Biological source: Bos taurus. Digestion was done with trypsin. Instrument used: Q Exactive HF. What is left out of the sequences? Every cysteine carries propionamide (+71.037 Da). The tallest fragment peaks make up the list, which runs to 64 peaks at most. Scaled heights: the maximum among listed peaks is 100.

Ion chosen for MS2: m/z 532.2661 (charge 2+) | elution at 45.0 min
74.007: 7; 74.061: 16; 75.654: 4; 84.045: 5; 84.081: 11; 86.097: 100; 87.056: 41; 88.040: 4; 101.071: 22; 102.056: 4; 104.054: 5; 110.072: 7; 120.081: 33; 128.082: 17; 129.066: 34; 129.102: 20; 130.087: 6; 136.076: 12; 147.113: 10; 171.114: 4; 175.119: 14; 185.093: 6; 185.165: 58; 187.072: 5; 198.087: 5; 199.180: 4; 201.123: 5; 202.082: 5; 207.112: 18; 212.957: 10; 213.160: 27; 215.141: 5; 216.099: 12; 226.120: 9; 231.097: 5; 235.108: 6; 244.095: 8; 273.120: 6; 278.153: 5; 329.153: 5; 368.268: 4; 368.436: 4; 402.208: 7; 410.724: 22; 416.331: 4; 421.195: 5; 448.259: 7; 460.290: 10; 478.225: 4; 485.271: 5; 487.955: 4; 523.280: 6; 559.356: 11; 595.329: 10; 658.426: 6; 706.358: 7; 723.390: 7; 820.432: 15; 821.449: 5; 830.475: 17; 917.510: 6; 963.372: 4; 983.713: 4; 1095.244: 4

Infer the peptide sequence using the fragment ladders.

The neutral mass is 1062.518 Da for the 2+ precursor at m/z 532.2661.

The y-ion series, read from the C-terminus, with a start of 19.018 (water plus a proton):
y1 147.113: +128.095 = K
y2 278.153: +131.040 = M
y4 448.259: +170.106 = a gap, perhaps A + V, or G + L/I
y5 595.329: +147.070 = F
y6 723.390: +128.061 = Q
y7 820.432: +97.042 = P
From the last y ion to the intact peptide (MH+): 243.09 = a gap, perhaps D + Q, or E + N, or G + W

For the b series, read from the N-terminus and start from a proton (1.007):
b ion 129.066: +128.059 = a gap, perhaps Q, or A + G
b ion 244.095: +115.029 = D

These singly charged ions give only part of the sequence: {128.059}DPQF{170.106}MK.

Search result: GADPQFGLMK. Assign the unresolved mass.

GA accounts for the 128.059 gap (calc. 128.059).
GL accounts for the 170.106 gap (calc. 170.106).
Whole peptide: calculated 1062.517 Da, measured 1062.518.

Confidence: 99%
Explained peaks:
ion	m/z
Q-NH3 immonium	84.05
K-NH3 immonium	84.08
L/I immonium	86.10
D immonium	88.04
a2+	101.07
M immonium	104.05
F immonium	120.08
b2+	129.07
y1-H2O+	129.10
y1-NH3+	130.09
y1+	147.11
int GL	171.11
int AD	187.07
a3+	216.10
int PQ	226.12
b3+	244.10
y2+	278.15
y7-NH3++	402.21
y7++	410.72
y4+	448.26
y5+	595.33
y6-NH3+	706.36
y6+	723.39
y7+	820.43